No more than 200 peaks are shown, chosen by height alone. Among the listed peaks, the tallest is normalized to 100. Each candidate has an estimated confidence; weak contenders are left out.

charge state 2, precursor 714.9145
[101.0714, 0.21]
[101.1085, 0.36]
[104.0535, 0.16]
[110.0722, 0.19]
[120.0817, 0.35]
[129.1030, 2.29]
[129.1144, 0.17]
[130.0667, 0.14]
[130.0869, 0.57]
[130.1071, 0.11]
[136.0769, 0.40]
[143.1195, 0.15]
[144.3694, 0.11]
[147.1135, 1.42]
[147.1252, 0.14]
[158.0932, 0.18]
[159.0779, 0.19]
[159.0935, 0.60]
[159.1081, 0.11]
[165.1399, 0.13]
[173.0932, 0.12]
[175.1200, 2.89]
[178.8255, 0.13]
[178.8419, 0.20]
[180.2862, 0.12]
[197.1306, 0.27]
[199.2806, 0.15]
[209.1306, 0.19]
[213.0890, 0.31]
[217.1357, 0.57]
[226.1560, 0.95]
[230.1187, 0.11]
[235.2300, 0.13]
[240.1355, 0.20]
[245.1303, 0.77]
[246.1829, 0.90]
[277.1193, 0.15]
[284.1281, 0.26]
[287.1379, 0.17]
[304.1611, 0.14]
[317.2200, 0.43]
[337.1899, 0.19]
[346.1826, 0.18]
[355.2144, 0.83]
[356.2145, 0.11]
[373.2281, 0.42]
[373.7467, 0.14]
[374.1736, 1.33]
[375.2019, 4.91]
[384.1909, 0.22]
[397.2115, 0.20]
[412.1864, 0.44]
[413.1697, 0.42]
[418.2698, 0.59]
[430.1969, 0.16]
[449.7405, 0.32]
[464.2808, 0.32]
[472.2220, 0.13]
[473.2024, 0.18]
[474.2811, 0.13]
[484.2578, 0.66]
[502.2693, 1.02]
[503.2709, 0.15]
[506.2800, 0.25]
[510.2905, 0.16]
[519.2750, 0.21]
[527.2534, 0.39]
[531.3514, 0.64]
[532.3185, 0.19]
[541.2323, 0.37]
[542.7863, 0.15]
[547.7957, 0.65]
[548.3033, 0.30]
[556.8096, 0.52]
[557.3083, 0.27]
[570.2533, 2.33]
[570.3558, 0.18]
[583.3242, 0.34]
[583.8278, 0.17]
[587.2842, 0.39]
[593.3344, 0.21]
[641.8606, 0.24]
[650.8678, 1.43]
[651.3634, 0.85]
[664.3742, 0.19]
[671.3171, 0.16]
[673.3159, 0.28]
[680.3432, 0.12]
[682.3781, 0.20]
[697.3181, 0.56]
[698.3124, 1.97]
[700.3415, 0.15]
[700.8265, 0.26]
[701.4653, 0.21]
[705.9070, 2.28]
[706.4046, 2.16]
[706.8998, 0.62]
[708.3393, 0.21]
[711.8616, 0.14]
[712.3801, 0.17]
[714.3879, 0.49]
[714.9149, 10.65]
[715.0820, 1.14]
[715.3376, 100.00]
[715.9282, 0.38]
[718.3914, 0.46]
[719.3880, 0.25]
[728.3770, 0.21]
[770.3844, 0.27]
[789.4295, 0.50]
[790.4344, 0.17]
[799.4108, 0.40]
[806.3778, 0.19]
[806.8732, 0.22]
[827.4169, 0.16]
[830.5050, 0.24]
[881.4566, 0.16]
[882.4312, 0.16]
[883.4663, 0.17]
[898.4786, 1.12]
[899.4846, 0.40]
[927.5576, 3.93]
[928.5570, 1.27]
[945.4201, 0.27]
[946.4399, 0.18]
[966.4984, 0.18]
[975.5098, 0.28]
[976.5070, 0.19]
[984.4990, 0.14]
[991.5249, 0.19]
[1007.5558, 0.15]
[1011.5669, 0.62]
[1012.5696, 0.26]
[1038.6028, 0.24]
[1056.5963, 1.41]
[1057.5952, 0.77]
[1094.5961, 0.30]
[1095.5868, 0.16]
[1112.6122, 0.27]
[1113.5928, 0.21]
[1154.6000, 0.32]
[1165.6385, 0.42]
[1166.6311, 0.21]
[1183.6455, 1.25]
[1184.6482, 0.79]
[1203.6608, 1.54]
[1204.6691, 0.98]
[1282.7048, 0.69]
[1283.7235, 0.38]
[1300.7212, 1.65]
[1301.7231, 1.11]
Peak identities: 147.1135 = y1 +K; 246.1829 = y2 +V; 317.2200 = y3 +A; 418.2698 = y4 +T; 531.3514 = y5 +L; 701.4653 = y7 +AV; 830.5050 = y8 +E; 927.5576 = y9 +P; 464.2808 = y9++; 1056.5963 = y10 +E; 1203.6608 = y11 +F; 1300.7212 = y12 +P; 650.8678 = y12++; 226.1560 = b2 +KP; 373.2281 = b3 +F; 502.2693 = b4 +E; 728.3770 = b6 +PE; 799.4108 = b7 +A; 898.4786 = b8 +V; 449.7405 = b8++; 1011.5669 = b9 +L; 506.2800 = b9++; 1112.6122 = b10 +T; 556.8096 = b10++; 1183.6455 = b11 +A; 1282.7048 = b12 +V; 641.8606 = b12++; 129.1030 = y1-H2O; 130.0869 = y1-NH3; 1038.6028 = y10-H2O; 593.3344 = y11-H2O++; 209.1306 = b2-NH3; 355.2144 = b3-H2O; 484.2578 = b4-H2O; 881.4566 = b8-NH3; 1094.5961 = b10-H2O; 547.7957 = b10-H2O++; 1165.6385 = b11-H2O; 583.3242 = b11-H2O++; 101.1085 = a1; 705.9070 = p-H2O++; 714.9149 = p++; 173.0932 = TA internal; 217.1357 = PF-CO internal; 245.1303 = PF internal; 277.1193 = FE internal; 374.1736 = PFE internal; 397.2115 = PEAV internal; 120.0817 = imm F; 356.2145 = b3-H2O isotope; 503.2709 = b4 isotope; 557.3083 = b10++ isotope; 583.8278 = b11-H2O++ isotope; 651.3634 = y12++ isotope; 706.4046 = p-H2O++ isotope; 706.8998 = p-H2O++ 2nd isotope; 899.4846 = b8 isotope; 928.5570 = y9 isotope; 1012.5696 = b9 isotope; 1057.5952 = y10 isotope; 1184.6482 = b11 isotope; 1204.6691 = y11 isotope; 1301.7231 = y12 isotope
Top hit: KPFEPEAVLTAVK, very strong
Modified residues: none | Molecular formula: C67H109N15O19 | Calculated mass: 1427.8024 Da | Precursor mass error: +8.4 ppm | Matched intensity: 30% | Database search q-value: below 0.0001

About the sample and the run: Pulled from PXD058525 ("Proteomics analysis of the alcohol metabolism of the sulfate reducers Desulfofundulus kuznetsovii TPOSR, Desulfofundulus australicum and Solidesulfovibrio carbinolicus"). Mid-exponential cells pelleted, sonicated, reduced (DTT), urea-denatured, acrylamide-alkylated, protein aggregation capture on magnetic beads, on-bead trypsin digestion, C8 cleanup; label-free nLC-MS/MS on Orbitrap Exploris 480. Conditions of this sample: material: cells; genotype: wild type; treatment: electron donor: ethanol; dose: 20 mM; medium: sulfate basal medium with cobalt and vitamin B12; time: mid-exponential phase. For digestion, trypsin was used. Precursors were fragmented using HCD; instrument: Orbitrap Exploris 480.